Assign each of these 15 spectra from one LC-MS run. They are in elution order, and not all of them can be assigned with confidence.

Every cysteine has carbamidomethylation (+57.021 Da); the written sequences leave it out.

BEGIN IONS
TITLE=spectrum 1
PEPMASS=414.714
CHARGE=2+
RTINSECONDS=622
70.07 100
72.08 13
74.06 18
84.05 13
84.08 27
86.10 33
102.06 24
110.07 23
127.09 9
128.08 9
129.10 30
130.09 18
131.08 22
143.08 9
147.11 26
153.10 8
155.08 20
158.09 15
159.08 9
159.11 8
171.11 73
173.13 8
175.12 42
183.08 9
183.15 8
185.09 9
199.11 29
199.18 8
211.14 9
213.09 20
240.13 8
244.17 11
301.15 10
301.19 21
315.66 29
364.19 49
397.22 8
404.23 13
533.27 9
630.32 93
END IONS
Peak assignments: 70.07 = imm. P | 74.06 = a1 | 84.05 = imm. E-H2O | 102.06 = imm. E | 158.09 = y1-NH3 | 171.11 = a2 | 175.12 = y1 | 199.11 = b2 | 315.66 = y5²⁺ | 364.19 = y6²⁺ | 404.23 = y3 | 533.27 = y4 | 630.32 = y5
Shortlist: {"TPPETQR": "probable, 90%"}
Mods: none; Molecular formula: C34H57N11O13; Theoretical neutral mass: 827.4137 Da; Backbone bonds with an ion: 5 of 6; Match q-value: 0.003; Order not fixed by the main ion series: T5-Q6

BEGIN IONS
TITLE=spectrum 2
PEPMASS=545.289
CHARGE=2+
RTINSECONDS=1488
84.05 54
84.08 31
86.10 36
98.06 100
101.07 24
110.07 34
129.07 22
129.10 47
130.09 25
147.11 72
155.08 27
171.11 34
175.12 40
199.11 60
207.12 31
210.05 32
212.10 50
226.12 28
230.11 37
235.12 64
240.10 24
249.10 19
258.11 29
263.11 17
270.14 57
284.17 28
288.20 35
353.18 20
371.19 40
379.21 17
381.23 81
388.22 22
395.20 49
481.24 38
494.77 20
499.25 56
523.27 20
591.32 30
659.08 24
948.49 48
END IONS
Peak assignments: no assignments
Shortlist: unidentified

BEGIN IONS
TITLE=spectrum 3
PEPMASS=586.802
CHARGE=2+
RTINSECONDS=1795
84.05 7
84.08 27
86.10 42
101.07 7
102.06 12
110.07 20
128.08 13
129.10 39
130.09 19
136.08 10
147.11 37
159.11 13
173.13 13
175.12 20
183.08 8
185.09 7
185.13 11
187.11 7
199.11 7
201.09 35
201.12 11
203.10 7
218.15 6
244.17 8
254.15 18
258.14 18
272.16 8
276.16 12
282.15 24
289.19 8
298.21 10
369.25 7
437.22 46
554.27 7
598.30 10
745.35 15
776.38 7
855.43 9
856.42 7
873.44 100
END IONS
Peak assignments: 84.05 = imm. E-H2O | 84.08 = imm. K-NH3 | 101.07 = imm. Q | 102.06 = imm. E | 129.10 = y1-H2O | 130.09 = y1-NH3 | 147.11 = y1 | 159.11 = internal SV-CO | 183.08 = b2-H2O | 187.11 = internal SV | 199.11 = internal PT | 201.09 = b2 | 258.14 = y2-H2O | 272.16 = a3 | 276.16 = y2 | 282.15 = b3-H2O | 437.22 = y7²⁺ | 598.30 = internal PTQRD | 776.38 = y6 | 855.43 = y7-H2O | 856.42 = y7-NH3 | 873.44 = y7
Shortlist: {"[+42.0106]-ASVPTQRDEK": "probable, 90%"}
Mods: acetylation on the N-terminus; Molecular formula: C48H81N15O19; Theoretical neutral mass: 1171.5833 Da; Backbone bonds with an ion: 5 of 9; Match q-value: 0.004; Order not fixed by the main ion series: A1-S2, T5-D8

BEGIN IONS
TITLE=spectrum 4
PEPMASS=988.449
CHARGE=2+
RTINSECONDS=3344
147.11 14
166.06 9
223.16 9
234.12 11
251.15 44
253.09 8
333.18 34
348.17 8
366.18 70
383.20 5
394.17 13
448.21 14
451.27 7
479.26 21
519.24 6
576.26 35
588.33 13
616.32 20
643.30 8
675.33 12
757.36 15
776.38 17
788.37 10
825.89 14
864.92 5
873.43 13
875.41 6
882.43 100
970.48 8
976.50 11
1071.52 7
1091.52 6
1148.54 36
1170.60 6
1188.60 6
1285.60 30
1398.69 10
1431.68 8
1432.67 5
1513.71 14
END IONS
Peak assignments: no assignments
Shortlist: no confident match

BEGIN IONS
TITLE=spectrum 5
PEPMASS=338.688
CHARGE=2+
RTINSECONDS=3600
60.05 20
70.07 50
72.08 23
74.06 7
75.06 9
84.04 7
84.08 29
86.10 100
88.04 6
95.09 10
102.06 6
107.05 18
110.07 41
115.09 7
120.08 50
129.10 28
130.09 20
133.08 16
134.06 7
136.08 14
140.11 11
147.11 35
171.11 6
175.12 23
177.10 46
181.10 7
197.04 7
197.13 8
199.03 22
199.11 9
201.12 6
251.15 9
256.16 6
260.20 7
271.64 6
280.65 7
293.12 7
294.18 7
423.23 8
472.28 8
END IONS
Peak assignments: no assignments
Shortlist: no confident match

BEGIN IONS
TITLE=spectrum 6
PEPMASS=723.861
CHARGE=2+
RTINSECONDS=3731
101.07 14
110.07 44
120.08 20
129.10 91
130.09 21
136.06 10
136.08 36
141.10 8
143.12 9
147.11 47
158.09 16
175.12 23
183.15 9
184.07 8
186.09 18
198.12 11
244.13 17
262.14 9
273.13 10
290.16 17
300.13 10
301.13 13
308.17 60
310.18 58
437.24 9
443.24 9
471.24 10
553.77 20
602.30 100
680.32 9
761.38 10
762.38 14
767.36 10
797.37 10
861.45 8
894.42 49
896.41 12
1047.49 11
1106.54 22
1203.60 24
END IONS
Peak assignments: no assignments
Shortlist: no confident match

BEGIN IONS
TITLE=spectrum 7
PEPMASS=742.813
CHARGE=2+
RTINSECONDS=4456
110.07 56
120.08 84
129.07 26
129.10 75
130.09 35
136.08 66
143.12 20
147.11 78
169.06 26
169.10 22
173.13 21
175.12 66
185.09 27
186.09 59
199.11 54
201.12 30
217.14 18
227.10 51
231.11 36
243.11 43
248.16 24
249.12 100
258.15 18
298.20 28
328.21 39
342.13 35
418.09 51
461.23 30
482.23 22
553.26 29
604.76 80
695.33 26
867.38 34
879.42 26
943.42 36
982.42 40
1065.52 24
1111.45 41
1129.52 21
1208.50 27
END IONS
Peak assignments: 120.08 = imm. F | 129.10 = y1-H2O | 130.09 = y1-NH3 | 147.11 = y1 | 249.12 = a2 | 258.15 = y2-H2O | 342.13 = internal PED | 461.23 = y4 | 604.76 = y11²⁺ | 695.33 = y6 | 867.38 = y8 | 982.42 = y9 | 1111.45 = y10 | 1208.50 = y11
Shortlist: {"EFPEDGDSFGQEK": "probable, 95%"}
Mods: none; Molecular formula: C64H89N15O26; Theoretical neutral mass: 1483.6103 Da; Backbone bonds with an ion: 7 of 12; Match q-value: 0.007; Order not fixed by the main ion series: E1-F2, G6-D7, S8-F9, G10-E12
Likely interfering peptide: GQGLSVGSM[+15.9949]VAGYDK, 2+, precursor 742.86. Ions: 186.09 = b2 | 243.11 = b3 | 482.23 = y4 | 553.26 = y5 | 943.42 = y9 | 1129.52 = y11

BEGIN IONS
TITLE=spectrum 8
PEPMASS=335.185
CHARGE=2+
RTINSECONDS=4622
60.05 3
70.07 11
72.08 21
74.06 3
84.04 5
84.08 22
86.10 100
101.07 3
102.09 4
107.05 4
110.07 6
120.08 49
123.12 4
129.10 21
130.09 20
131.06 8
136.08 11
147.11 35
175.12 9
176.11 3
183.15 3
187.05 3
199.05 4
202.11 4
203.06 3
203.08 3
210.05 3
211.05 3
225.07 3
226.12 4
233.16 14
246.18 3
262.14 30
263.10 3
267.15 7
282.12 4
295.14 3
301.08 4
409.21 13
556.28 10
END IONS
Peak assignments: no assignments
Shortlist: no confident match

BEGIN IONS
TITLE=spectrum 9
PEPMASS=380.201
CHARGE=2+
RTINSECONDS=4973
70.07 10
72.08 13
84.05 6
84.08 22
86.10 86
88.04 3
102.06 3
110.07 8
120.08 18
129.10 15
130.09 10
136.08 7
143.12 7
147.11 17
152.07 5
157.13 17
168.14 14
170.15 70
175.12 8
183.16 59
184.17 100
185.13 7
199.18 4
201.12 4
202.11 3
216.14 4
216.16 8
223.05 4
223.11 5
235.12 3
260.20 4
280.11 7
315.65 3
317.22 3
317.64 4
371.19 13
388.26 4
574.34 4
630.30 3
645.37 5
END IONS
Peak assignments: no assignments
Shortlist: no reliable match

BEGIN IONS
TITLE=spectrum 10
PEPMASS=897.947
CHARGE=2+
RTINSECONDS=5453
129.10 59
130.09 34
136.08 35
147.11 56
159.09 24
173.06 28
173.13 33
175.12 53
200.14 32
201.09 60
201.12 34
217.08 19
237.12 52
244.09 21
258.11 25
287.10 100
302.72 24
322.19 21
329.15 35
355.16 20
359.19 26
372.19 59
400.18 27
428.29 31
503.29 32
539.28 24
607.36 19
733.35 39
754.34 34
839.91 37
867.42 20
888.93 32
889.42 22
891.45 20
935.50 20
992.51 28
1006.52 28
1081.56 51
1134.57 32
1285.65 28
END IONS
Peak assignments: no assignments
Shortlist: unidentified

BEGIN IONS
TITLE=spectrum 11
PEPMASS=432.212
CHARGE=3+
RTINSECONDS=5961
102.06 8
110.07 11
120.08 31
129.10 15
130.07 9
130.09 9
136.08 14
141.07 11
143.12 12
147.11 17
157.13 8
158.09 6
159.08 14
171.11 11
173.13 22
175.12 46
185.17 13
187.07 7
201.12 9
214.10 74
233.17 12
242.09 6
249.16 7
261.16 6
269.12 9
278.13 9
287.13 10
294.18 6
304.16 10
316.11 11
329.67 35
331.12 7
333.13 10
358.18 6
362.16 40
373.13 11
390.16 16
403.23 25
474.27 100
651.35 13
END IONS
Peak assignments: no assignments
Shortlist: none found

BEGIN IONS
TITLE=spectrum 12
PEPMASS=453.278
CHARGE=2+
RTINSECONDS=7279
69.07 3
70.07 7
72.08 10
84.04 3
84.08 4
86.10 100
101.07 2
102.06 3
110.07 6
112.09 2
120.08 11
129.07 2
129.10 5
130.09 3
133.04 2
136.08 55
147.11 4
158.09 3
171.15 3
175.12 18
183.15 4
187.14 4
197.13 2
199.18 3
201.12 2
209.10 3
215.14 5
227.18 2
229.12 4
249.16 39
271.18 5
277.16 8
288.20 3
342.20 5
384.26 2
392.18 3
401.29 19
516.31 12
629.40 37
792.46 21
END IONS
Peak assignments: 86.10 = imm. L/I | 112.09 = imm. R-NH3 | 136.08 = imm. Y | 158.09 = y1-NH3 | 175.12 = y1 | 199.18 = internal LI-CO | 201.12 = internal LD-CO | 227.18 = internal LI | 229.12 = internal LD | 249.16 = a2 | 271.18 = y2-NH3 | 277.16 = b2 | 288.20 = y2 | 342.20 = internal LDL | 384.26 = y3-NH3 | 392.18 = internal YLD | 401.29 = y3 | 516.31 = y4 | 629.40 = y5 | 792.46 = y6
Shortlist: {"IYLDLIR": "probable, 95%"}
Mods: none; Molecular formula: C43H72N10O11; Theoretical neutral mass: 904.5382 Da; Backbone bonds with an ion: 6 of 6; Order not fixed by the main ion series: none

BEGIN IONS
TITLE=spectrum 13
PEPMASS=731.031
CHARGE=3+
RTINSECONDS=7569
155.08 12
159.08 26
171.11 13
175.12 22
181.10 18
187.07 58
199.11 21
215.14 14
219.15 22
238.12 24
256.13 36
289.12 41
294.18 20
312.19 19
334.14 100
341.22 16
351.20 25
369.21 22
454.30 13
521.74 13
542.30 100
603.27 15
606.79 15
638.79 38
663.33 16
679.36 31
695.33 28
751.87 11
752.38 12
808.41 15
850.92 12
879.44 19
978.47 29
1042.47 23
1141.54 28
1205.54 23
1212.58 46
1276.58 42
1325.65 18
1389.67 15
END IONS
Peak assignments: no assignments
Shortlist: unidentified

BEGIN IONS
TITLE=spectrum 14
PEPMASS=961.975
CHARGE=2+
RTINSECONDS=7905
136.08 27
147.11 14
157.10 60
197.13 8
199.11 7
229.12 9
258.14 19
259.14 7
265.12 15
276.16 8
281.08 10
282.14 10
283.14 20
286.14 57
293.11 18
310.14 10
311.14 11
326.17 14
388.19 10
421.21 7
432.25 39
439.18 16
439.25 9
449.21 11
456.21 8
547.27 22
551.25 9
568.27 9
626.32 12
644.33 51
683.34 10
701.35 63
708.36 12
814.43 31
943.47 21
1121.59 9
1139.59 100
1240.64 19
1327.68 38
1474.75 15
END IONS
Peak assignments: no assignments
Shortlist: unassigned

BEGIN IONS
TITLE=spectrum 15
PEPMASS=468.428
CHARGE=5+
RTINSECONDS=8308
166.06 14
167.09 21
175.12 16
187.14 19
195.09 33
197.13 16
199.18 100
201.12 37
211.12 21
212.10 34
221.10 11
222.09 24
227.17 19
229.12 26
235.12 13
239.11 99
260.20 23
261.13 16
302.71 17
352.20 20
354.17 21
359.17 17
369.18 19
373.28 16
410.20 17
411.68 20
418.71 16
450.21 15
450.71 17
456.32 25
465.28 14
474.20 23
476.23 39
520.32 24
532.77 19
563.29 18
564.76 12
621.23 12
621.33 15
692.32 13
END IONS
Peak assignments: no assignments
Shortlist: unknown

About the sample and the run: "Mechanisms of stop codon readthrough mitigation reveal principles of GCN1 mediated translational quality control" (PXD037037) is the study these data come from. The study's record names Caenorhabditis elegans and Homo sapiens. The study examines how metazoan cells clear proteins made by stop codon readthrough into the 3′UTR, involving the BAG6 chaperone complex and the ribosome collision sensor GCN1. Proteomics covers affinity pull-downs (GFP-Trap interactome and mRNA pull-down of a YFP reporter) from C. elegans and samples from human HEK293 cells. The digesting enzyme was trypsin. The instrument in this experiment was Q Exactive HF; ions were fragmented by HCD.